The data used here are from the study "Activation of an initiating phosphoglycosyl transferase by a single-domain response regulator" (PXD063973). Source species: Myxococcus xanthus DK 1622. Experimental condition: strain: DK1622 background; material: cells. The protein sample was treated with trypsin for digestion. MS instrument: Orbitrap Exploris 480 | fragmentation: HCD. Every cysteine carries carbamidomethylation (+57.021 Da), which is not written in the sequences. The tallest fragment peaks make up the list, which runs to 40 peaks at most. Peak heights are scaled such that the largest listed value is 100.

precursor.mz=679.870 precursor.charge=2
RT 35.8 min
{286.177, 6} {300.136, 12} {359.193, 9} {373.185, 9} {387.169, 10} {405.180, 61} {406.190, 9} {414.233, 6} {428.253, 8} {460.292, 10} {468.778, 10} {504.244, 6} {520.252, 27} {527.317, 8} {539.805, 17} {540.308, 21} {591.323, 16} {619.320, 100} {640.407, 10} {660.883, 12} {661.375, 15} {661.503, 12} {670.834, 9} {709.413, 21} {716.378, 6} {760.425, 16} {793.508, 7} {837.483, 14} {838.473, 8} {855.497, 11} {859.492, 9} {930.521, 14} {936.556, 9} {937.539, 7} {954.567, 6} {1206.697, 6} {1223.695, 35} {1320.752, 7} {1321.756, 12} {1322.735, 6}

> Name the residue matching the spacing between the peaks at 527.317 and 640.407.
The gap comes to 113.090. The residue that fits is leucine or isoleucine (L/I), residue mass 113.084.

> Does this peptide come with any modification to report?
The answer is no.

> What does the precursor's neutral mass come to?
A neutral mass of 1357.725 Da follows from (m/z − 1.00728) × 2.

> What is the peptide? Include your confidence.
TALQLLNTVPAMS
Match confidence: confident

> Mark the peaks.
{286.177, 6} [b3] {300.136, 12} [internal PAM] {359.193, 9} [unknown] {373.185, 9} [unknown] {387.169, 10} [y4-H2O] {405.180, 61} [y4] {406.190, 9} [unknown] {414.233, 6} [b4] {428.253, 8} [internal LNTV] {460.292, 10} [unknown] {468.778, 10} [unknown] {504.244, 6} [y5] {520.252, 27} [unknown] {527.317, 8} [b5] {539.805, 17} [unknown] {540.308, 21} [unknown] {591.323, 16} [unknown] {619.320, 100} [unknown] {640.407, 10} [b6] {660.883, 12} [unknown] {661.375, 15} [unknown] {661.503, 12} [unknown] {670.834, 9} [unknown] {709.413, 21} [unknown] {716.378, 6} [unknown] {760.425, 16} [unknown] {793.508, 7} [unknown] {837.483, 14} [b8-H2O] {838.473, 8} [b8-NH3] {855.497, 11} [b8] {859.492, 9} [unknown] {930.521, 14} [unknown] {936.556, 9} [b9-H2O] {937.539, 7} [b9-NH3] {954.567, 6} [b9] {1206.697, 6} [unknown] {1223.695, 35} [unknown] {1320.752, 7} [unknown] {1321.756, 12} [unknown] {1322.735, 6} [unknown]

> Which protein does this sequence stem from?
arsenite-transporting ATPase (MXAN_4294, Q1D4F4), residues 143 to 155.

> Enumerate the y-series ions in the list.
y4 and y5.

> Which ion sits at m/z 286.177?
m/z 286.177 is due to b3, that is, the first 3 residues (TAL), charge 1+.